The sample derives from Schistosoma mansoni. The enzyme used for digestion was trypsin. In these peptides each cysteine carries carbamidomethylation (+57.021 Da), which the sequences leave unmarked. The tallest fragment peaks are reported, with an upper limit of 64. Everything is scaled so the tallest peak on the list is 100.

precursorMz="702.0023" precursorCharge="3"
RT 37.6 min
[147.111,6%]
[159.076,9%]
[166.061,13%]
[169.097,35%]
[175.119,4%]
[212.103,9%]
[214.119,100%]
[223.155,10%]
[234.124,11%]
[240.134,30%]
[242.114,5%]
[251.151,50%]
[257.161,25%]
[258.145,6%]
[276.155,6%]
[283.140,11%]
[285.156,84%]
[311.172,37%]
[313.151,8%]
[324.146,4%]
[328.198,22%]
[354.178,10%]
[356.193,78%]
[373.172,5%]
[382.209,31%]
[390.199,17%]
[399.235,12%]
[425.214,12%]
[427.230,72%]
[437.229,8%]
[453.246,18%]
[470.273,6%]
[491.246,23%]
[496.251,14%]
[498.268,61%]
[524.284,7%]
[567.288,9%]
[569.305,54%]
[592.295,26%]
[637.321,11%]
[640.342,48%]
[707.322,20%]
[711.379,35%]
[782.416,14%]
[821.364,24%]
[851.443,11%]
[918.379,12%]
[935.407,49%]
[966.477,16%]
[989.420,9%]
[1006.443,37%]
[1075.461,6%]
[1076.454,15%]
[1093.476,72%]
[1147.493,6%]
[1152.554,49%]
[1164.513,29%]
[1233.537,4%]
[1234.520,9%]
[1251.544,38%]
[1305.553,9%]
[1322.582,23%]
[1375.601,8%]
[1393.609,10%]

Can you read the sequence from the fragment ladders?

The precursor appears at m/z 702.0023 with charge 3+; its neutral mass is 2102.985 Da.

The y-ion series, read from the C-terminus, with a start of 19.018 (water plus a proton):
y1 147.111: +128.093 = K
y2 276.155: +129.044 = E
y3 390.199: +114.044 = N
y4 491.246: +101.047 = T
y5 592.295: +101.049 = T
y6 707.322: +115.027 = D
y7 821.364: +114.042 = N
y8 935.407: +114.043 = N
y9 1006.443: +71.036 = A
y10 1093.476: +87.033 = S
y11 1164.513: +71.037 = A
y12 1251.544: +87.031 = S
y13 1322.582: +71.038 = A
y14 1393.609: +71.027 = A
From: last y ion; to: whole peptide (MH+); difference: 710.38 = a gap, not read here

b-ion ladder, read starting at the N-terminus, from a single proton (1.007):
b? 214.119: +213.112 = a gap, perhaps G + R, or N + V
b? 285.156: +71.037 = A
b? 356.193: +71.037 = A
b? 427.230: +71.037 = A
b? 498.268: +71.038 = A
b? 569.305: +71.037 = A
b? 640.342: +71.037 = A
b? 711.379: +71.037 = A
b? 782.416: +71.037 = A

So far the sequence reads <gap 213.112>AAAAAAAAASASANNDTTNEK, with masses in place of the unread parts.

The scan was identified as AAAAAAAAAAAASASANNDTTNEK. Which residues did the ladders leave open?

213.112 Da is AAA, whose residues add up to 213.111.
Calculated mass 2102.983 Da; observed 2102.985 Da.

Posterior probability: 0.99
Fragment annotation: y1 (147.111), int AS (159.076), b3 (214.119), a4 (257.161), y2-H2O (258.145), y2 (276.155), b4 (285.156), a5 (328.198), b5 (356.193), y3-NH3 (373.172), y3 (390.199), a6 (399.235), b6 (427.230), a7 (470.273), y4 (491.246), b7 (498.268), b8 (569.305), y5 (592.295), b9 (640.342), y6 (707.322), b10 (711.379), b11 (782.416), y7 (821.364), y8-NH3 (918.379), y8 (935.407), y9-NH3 (989.420), y9 (1006.443), y10-H2O (1075.461), y10-NH3 (1076.454), y10 (1093.476), y11-NH3 (1147.493), y11 (1164.513), y12-H2O (1233.537), y12-NH3 (1234.520), y12 (1251.544), y13-NH3 (1305.553), y13 (1322.582), y14-H2O (1375.601), y14 (1393.609)
Another precursor seems to contribute: LHWDTLSTSNTK (2+), giving b2 (251.151), b3 (437.229), y8 (851.443), y9 (966.477), y10 (1152.554)